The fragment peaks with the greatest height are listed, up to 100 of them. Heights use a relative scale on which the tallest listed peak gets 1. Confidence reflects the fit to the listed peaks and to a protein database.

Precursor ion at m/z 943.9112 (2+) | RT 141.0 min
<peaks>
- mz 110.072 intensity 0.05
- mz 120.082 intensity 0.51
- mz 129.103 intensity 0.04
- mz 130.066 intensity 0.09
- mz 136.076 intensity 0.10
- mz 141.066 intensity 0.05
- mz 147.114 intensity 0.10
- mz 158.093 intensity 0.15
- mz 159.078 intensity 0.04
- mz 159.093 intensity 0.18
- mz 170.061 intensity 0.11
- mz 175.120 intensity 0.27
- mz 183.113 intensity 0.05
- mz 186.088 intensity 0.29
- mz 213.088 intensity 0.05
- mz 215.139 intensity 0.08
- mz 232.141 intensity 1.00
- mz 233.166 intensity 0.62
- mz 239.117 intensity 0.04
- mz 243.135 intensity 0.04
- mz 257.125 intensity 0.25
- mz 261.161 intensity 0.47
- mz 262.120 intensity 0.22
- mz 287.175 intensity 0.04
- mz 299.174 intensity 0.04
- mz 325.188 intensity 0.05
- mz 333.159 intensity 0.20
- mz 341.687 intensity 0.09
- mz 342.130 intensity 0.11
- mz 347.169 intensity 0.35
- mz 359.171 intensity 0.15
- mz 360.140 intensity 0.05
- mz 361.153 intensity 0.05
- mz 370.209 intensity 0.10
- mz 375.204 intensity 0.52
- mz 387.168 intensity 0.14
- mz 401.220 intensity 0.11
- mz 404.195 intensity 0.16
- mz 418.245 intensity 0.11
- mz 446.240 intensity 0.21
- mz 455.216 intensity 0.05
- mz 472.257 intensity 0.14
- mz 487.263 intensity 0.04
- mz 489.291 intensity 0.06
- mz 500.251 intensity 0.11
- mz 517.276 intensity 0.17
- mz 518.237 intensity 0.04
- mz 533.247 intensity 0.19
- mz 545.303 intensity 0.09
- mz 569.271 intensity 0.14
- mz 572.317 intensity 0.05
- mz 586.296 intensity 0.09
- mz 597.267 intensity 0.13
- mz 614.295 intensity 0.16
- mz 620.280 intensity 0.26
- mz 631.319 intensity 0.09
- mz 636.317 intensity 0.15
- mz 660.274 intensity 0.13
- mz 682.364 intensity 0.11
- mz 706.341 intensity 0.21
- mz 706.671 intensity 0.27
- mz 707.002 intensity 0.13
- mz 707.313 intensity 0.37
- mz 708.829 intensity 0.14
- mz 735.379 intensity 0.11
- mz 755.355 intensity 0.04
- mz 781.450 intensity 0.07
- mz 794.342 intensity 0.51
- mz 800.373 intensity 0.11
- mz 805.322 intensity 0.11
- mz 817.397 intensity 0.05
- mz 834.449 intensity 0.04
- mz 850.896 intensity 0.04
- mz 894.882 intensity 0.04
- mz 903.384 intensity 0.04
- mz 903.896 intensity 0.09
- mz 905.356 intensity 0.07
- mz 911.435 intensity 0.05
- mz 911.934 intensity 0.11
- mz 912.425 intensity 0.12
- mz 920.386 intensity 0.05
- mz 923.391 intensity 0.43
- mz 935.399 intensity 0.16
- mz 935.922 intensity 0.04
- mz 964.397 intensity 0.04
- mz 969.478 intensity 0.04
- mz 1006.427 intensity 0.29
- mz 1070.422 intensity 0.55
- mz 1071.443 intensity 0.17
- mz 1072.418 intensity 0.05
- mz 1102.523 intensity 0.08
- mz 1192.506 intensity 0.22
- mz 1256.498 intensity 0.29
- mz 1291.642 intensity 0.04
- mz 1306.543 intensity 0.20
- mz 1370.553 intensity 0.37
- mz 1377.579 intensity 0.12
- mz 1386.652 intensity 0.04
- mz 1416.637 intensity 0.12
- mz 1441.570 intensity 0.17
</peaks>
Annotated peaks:
| m/z | ion |
|---|---|
| 232.141 | y2 |
| 233.166 | a2 |
| 1070.422 | y9 |
| 375.204 | b3 |
| 794.342 | y7 |
| 120.082 | F immonium |
| 261.161 | b2 |
| 923.391 | y8 |
| 707.313 | y6 |
| 1370.553 | y11 |
| 347.169 | y3 |
| 1006.427 | y9-CH4SO |
| 1256.498 | y10 |
| 186.088 | internal NA |
| 175.120 | y1 |
| 620.280 | y5 |
| 257.125 | internal NAA |
| 262.120 | internal FN |
| 1192.506 | y10-CH4SO |
| 446.240 | b4 |
| 333.159 | internal FNA |
| 1306.543 | y11-CH4SO |
| 533.247 | y4 |
| 159.093 | W immonium |
| 1441.570 | y12 |
| 517.276 | b5 |
| 614.295 | b6-NH3 |
| 935.399 | p-NH3++ |
| 404.195 | internal FNAA |
| 158.093 | y1-NH3 |
| 1377.579 | y12-CH4SO |
| 800.373 | b7-NH3 |
| 805.322 | y14-NH3++ |
| 500.251 | b5-NH3 |
| 418.245 | a4 |
| 631.319 | b6 |
| 817.397 | b7 |
| 361.153 | internal SSW |
Best match: LFNAANWM[+15.9949]ESSSWDGR
Probability correct: 0.90
Formula: C82H115N23O27S
Calculated monoisotopic mass: 1885.8053 Da
Precursor error: +1.3 ppm
Bond coverage: 14 of 15
Source protein: Hydroxymethylglutaryl-CoA synthase, mitochondrial (HMGCS2, P54868)
Protein positions: 173-188
Taxon: Homo sapiens

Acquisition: The sample under study is from Homo sapiens. Experimental condition: method: Q Exactive, LC-MS/MS. How were the ions fragmented? By HCD.